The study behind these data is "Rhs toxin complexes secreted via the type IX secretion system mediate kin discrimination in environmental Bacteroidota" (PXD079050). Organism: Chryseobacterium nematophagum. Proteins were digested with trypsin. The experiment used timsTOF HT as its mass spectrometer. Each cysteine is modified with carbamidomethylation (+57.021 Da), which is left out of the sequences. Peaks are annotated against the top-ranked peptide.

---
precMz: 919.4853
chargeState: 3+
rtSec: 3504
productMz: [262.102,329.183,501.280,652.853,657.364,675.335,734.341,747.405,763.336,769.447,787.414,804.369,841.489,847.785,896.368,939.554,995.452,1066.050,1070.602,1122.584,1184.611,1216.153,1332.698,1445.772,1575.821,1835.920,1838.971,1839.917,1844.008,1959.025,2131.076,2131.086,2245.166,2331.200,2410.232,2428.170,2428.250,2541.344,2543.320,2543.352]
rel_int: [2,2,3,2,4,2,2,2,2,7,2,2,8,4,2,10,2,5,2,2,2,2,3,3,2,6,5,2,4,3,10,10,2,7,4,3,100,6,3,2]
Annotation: 329.183 b3, 747.405 y7, 847.785 y25³⁺, 1066.050 y21²⁺, 1122.584 y22²⁺, 1835.920 b19-H2O, 1844.008 y18, 1959.025 y19, 2131.076 y21, 2331.200 y23, 2410.232 y24-H2O, 2428.250 y24, 2541.344 y25
Matches: {"TNIPSLGDDSGLVVEALDGRPGIFSAR": 0.90}
Modified residues: none
Chemical formula: C119H194N34O41
Share of listed intensity explained: 63%
Backbone bonds with an ion: 8 of 26
Protein match: dITP/XTP pyrophosphatase (rdgB, A0A3M7L966)
Organism: Chryseobacterium nematophagum
Measured neutral mass: 2755.434 Da